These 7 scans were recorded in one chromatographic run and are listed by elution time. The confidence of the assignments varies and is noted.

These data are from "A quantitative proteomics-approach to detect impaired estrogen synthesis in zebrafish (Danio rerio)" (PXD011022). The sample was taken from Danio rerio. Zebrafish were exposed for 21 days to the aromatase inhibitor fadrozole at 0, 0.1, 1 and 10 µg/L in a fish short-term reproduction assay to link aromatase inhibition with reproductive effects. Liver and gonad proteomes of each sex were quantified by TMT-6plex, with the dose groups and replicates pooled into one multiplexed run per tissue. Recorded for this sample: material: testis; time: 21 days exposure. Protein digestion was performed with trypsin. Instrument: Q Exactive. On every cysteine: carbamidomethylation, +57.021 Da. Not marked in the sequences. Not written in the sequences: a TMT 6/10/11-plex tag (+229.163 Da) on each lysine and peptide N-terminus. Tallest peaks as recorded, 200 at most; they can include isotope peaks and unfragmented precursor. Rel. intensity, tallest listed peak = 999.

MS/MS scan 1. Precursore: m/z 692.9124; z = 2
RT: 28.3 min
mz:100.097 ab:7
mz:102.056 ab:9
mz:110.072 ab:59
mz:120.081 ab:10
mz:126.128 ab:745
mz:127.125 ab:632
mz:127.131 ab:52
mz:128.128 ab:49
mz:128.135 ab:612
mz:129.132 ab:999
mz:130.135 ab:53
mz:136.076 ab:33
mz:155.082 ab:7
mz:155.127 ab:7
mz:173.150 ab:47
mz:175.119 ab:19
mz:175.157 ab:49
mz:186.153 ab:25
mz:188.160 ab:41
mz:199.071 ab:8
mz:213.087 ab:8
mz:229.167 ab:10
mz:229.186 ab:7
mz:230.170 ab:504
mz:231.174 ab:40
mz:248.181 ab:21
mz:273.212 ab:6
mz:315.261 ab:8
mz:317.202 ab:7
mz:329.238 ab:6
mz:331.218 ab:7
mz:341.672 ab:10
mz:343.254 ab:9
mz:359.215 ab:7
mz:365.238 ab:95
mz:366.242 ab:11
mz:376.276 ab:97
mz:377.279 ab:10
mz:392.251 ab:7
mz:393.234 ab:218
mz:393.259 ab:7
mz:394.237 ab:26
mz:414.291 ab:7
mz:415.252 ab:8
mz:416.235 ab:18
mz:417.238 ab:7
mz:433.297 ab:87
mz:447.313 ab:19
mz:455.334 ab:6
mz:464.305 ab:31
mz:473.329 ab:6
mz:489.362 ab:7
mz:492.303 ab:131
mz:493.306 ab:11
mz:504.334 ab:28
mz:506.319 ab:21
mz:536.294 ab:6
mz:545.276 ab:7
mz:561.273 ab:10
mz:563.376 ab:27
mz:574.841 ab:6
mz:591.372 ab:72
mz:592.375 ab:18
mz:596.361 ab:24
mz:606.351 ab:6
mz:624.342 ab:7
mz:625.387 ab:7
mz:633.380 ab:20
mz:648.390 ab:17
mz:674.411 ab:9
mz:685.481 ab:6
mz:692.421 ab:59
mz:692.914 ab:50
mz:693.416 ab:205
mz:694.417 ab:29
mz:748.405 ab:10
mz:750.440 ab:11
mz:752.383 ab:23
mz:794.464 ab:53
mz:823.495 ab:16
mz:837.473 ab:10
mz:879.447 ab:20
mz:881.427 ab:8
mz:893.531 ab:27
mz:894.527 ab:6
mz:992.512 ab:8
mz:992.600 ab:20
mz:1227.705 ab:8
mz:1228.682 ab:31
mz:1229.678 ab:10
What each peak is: y(1) +K = 376.276 | y(2) +G = 433.297 | y(3) +Y = 596.361 | y(5) +TP = 794.464 | y(6) +V = 893.531 | y(7) +V = 992.600 | b(1) +Y = 393.234 | b(2) +V = 492.303 | b(3) +V = 591.372 | b(4)-H2O = 674.411 | a(1) = 365.238 | a(2) = 464.305 | a(3) = 563.376 | prec²⁺ = 692.914 | Y immonium = 136.076 | cleaved tag = 230.170 | reporter = 126.128 | reporter = 127.125 | reporter = 127.131 | reporter = 128.128 | reporter = 128.135 | reporter = 129.132 | reporter = 130.135 | cleaved tag iso1 = 231.174 | a(1) iso1 = 366.242 | y(1) iso1 = 377.279 | b(1) iso1 = 394.237 | b(2) iso1 = 493.306 | b(3) iso1 = 592.375 | y(6) iso1 = 894.527
Plausible peptides: {"YVVTPYGK": 0.99}
Order not fixed by the main ion series: T4-P5

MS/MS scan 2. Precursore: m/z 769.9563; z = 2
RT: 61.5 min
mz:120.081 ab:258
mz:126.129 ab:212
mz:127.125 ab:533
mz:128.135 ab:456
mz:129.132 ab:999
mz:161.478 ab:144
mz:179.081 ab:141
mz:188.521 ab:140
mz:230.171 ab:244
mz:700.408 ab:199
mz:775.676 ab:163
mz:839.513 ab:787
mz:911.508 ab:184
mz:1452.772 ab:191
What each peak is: y(7) = 839.513 | b(4) = 700.408 | b(6) +PN = 911.508 | cleaved tag = 230.171 | reporter = 126.129 | reporter = 127.125 | reporter = 128.135 | reporter = 129.132
Plausible peptides: {"LEIDPNIQIVR": 0.60}

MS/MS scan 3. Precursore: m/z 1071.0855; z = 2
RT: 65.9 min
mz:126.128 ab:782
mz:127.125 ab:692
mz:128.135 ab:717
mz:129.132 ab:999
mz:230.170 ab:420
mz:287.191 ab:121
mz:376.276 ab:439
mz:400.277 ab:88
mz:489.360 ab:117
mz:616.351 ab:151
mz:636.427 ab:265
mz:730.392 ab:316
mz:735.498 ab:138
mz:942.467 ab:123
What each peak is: y(1) +K = 376.276 | y(2) +L = 489.360 | y(3) +F = 636.427 | y(4) +V = 735.498 | b(1) +G = 287.191 | b(2) +L = 400.277 | b(4) +SE = 616.351 | b(5) +N = 730.392 | b(7) +PD = 942.467 | cleaved tag = 230.170 | reporter = 126.128 | reporter = 127.125 | reporter = 128.135 | reporter = 129.132
Plausible peptides: {"GLSENPDYSNVVFLK as its M+1 isotope": 0.99}
Order not fixed by the main ion series: S3-E4, P6-D7, Y8-V11

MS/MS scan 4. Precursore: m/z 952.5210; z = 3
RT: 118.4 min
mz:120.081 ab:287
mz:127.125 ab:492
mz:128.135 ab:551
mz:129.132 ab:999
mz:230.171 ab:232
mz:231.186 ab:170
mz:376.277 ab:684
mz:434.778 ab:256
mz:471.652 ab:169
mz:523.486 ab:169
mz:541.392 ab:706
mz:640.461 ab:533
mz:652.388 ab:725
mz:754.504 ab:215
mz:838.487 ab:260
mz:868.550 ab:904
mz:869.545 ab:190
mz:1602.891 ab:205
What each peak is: y(1) +K = 376.277 | y(3) +FE = 652.388 | y(5) +SV = 838.487 | b(3) +VLV = 541.392 | b(4) +V = 640.461 | b(5) +N = 754.504 | b(6) +N = 868.550 | F immonium = 120.081 | cleaved tag = 230.171 | reporter = 127.125 | reporter = 128.135 | reporter = 129.132 | b(6) iso1 = 869.545
Plausible peptides: {"VLVVNNLAFSASEDSLQSVFEK as its M+1 isotope": 0.90}
Order not fixed by the main ion series: V1-V3, L7-Q17, S18-V19, F20-E21

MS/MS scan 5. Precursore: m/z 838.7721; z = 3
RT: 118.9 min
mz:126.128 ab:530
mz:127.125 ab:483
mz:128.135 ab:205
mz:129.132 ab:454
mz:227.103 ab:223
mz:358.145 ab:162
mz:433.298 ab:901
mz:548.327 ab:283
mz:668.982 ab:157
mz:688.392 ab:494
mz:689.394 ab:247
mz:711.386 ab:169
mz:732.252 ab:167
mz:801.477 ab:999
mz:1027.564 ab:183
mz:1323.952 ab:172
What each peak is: y(2) +GK = 433.298 | y(3) +N(deam) = 548.327 | y(4) +Y = 711.386 | b(4) = 688.392 | b(5) +L = 801.477 | b(7) +PE = 1027.564 | int. PE = 227.103 | reporter = 126.128 | reporter = 127.125 | reporter = 128.135 | reporter = 129.132 | b(4) iso1 = 689.394
Plausible peptides: {"DMVILPEM(ox)VGSMVGVYN(deam)GK": 0.90}
Order not fixed by the main ion series: D1-I4, P6-E7, M8-V15, G18-K19

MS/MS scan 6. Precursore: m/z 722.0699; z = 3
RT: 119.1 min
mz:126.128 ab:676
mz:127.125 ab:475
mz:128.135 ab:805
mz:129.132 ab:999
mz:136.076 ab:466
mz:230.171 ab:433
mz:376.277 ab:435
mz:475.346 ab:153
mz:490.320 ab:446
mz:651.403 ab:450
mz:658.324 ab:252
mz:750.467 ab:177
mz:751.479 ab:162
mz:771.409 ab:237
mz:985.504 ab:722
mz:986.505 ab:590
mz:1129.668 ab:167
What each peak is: y(1) +K = 376.277 | y(2) +N = 490.320 | b(4) = 658.324 | b(5) +L = 771.409 | b(7) +VD = 985.504 | Y immonium = 136.076 | cleaved tag = 230.171 | reporter = 126.128 | reporter = 127.125 | reporter = 128.135 | reporter = 129.132 | b(7) iso1 = 986.505
Plausible peptides: {"SPDELVDIYEGLINK as its M+1 isotope": 0.90}
Order not fixed by the main ion series: S1-E4, V6-D7, I8-I13

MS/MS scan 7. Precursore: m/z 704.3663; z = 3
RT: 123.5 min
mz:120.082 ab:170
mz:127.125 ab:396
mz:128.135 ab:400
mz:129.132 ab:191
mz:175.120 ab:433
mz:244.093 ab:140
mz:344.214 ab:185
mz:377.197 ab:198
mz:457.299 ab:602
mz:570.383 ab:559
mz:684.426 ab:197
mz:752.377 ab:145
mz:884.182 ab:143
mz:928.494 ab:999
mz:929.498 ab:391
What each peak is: y(1) +R = 175.120 | y(3) +MA = 377.197 | y(6) +LFD = 752.377 | b(1) +N = 344.214 | b(2) +L = 457.299 | b(3) +I = 570.383 | b(4) +N = 684.426 | b(6) +ED = 928.494 | int. NE = 244.093 | F immonium = 120.082 | reporter = 127.125 | reporter = 128.135 | reporter = 129.132 | b(6) iso1 = 929.498
Plausible peptides: {"NLINEDVMSLLFDMAR as its M+1 isotope": 0.99}
Order not fixed by the main ion series: E5-D6, V7-L10, L11-D13, M14-A15